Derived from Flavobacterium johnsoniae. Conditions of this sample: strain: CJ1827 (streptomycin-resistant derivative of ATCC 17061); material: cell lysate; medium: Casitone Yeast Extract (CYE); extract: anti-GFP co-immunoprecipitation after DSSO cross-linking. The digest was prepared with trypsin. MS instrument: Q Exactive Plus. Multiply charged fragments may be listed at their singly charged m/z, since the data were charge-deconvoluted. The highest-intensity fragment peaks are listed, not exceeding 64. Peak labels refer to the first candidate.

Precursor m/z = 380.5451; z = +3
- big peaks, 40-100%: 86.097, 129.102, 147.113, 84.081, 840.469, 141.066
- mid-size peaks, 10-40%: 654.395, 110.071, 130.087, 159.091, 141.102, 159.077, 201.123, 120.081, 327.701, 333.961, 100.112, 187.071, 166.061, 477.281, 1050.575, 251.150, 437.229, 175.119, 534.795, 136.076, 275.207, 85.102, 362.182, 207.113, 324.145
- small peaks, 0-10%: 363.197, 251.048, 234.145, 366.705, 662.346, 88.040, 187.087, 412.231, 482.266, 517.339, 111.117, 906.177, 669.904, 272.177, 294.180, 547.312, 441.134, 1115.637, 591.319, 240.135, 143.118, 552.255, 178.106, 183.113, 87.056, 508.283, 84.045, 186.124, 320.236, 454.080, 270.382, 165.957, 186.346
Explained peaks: 147.113 y1 +K, 275.207 y2 +K, 517.339 y4 +IE, 654.395 y5 +H, 327.701 y5²⁺, 840.469 y6 +W, 477.281 y7²⁺ +L, 534.795 y8²⁺ +D, 187.071 b2 +AD, 129.102 y1-H2O, 130.087 y1-NH3, 412.231 y6-NH3²⁺, 1050.575 y8-H2O, 159.077 a2, 251.150 internal-HI, 324.145 internal-WH, 437.229 internal-LWH, 508.283 internal-HIEK, 552.255 internal-DLWH, 84.045 immonium E-H2O, 84.081 immonium K-NH3, 86.097 immonium L/I, 88.040 immonium D, 110.071 immonium H, 159.091 immonium W
Proposed sequence: ADLWHIEKK (secure, 99%)
PTMs: none
Chemical formula: C53H82N14O14
Calculated monoisotopic mass: 1138.6135 Da
Precursor mass error: -0.0 ppm
Explained intensity: 65%
Observed mass: 1138.613 Da